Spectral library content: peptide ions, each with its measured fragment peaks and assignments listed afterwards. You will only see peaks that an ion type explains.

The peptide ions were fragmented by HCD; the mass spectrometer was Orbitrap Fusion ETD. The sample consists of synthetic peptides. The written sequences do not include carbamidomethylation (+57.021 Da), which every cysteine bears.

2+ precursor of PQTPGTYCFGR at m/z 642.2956
BEGIN PEAKS
957.422: 100 "y8"
226.118: 47 "b2"
1058.471: 43 "y9"
327.165: 29 "b3"
479.215: 14 "y8^2"
520.733: 11 "y9-H2O^2"
860.372: 10 "y7"
633.784: 10 "precursor-NH3^2"
198.123: 8 "a2"
633.286: 8 "precursor-H2O^2"
529.739: 7 "y9^2"
702.303: 5 "y5"
803.356: 5 "y6"
1186.527: 5 "y10"
539.241: 4 "y4"
1169.501: 4 "y10-NH3"
584.764: 4 "y10-H2O^2"
1040.458: 3 "y9-H2O"
230.113: 3 "internal-QT"
310.139: 3 "b3-NH3"
470.213: 2 "y8-H2O^2"
309.156: 2 "b3-H2O"
939.413: 2 "y8-H2O"
379.210: 2 "y3"
299.173: 2 "a3"
940.393: 2 "y8-NH3"
212.102: 2 "internal-QT-H2O"
232.140: 2 "y2"
END PEAKS
Certainty: 0.99

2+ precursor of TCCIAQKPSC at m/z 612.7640
BEGIN PEAKS
690.322: 100 "y6"
963.437: 94 "y8"
363.133: 90 "y3"
262.085: 83 "b2"
491.228: 62 "y4"
803.406: 48 "y7"
422.116: 42 "b3"
133.043: 38 "C(cam) immonium"
473.218: 30 "y4-H2O"
619.287: 24 "y5"
179.049: 23 "y1"
246.127: 22 "internal-CI-CO"
234.090: 22 "a2"
603.760: 19 "precursor-H2O^2"
562.242: 18 "y9^2"
328.197: 16 "internal-AQK"
200.102: 15 "internal-AQ"
274.122: 15 "internal-CI"
946.420: 14 "y8-NH3"
602.263: 14 "y5-NH3"
266.079: 12 "y2"
345.160: 12 "internal-CIA"
535.204: 12 "b4"
313.187: 11 "internal-IAQ"
507.206: 6 "a4"
588.229: 6 "b5-H2O"
257.160: 6 "internal-QK"
434.154: 6 "internal-CCI"
321.071: 6 "internal-CC"
606.238: 5 "b5"
482.224: 5 "y8^2"
786.386: 4 "y7-NH3"
441.282: 4 "internal-IAQK"
578.246: 4 "a5"
END PEAKS
Certainty: 0.99

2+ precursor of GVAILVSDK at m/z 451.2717
BEGIN PEAKS
129.102: 100 "a2"
745.444: 79 "y7"
561.324: 61 "y5"
157.097: 36 "b2"
349.171: 33 "y3"
228.134: 32 "b3"
674.408: 32 "y6"
448.240: 31 "y4"
157.133: 21 "internal-AI-CO"
298.212: 13 "internal-AIL"
185.128: 11 "internal-AI"
147.113: 10 "y1"
262.140: 8 "y2"
442.269: 6 "precursor-H2O^2"
675.419: 6 "y6+i"
341.217: 5 "b4"
313.224: 5 "a4"
227.175: 4 "internal-IL"
213.159: 4 "internal-LV"
397.282: 4 "internal-VAIL"
331.161: 3 "y3-H2O"
130.086: 3 "y1-NH3"
185.165: 3 "internal-LV-CO"
199.181: 3 "internal-IL-CO"
415.218: 3 "internal-LVSD"
430.227: 2 "y4-H2O"
171.113: 1 "internal-VA"
442.763: 1 "precursor-H2O^2+i"
543.312: 1 "y5-H2O"
END PEAKS
Certainty: 0.99